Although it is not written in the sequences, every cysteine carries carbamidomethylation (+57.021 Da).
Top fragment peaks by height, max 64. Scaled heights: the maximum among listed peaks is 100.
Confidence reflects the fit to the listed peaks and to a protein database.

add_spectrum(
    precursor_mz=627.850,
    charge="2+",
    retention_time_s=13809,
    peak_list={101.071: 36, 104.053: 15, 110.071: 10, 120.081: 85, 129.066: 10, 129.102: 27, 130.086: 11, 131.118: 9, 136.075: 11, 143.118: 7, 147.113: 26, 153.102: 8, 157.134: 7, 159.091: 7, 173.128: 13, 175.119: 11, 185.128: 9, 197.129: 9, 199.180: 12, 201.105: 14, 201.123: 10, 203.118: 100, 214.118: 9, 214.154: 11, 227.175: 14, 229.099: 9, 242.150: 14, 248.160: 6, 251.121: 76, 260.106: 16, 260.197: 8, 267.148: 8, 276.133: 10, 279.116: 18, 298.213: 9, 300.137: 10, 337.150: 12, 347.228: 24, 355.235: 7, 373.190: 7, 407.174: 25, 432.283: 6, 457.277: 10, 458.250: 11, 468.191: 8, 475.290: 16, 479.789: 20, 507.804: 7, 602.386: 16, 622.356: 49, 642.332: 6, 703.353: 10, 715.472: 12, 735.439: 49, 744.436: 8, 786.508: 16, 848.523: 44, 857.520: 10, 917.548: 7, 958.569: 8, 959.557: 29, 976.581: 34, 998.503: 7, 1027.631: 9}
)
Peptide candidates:
1. FMQLLFQSLK (0.99)
Modified residues: none
Formula: C60H95N13O14S
Intensity explained: 64%
Protein match: Spermatogenesis-associated protein 31H1 (SPATA31H1, Q68DN1)
Protein's organism: Homo sapiens
Neutral mass: 1253.685 Da
What each peak is: 101.07 Q immonium; 104.05 M immonium; 120.08 F immonium; 129.10 y1-H2O; 130.09 y1-NH3; 147.11 y1; 173.13 int. SL-CO; 199.18 int. LL-CO; 201.12 int. SL; 214.15 int. QL-CO; 227.18 int. LL; 242.15 int. QL; 251.12 a2; 260.11 int. MQ; 260.20 y2; 276.13 int. FQ; 279.12 b2; 347.23 y3; 355.24 int. QLL; 373.19 int. MQL; 407.17 b3; 457.28 y4-H2O; 475.29 y4; 479.79 y8-H2O++; 622.36 y5; 735.44 y6; 848.52 y7; 958.57 y8-H2O; 959.56 y8-NH3; 976.58 y8

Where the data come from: The sample derives from Homo sapiens. Sample conditions: material: ejaculated spermatozoa. Digest: trypsin. Ions fragmented via HCD.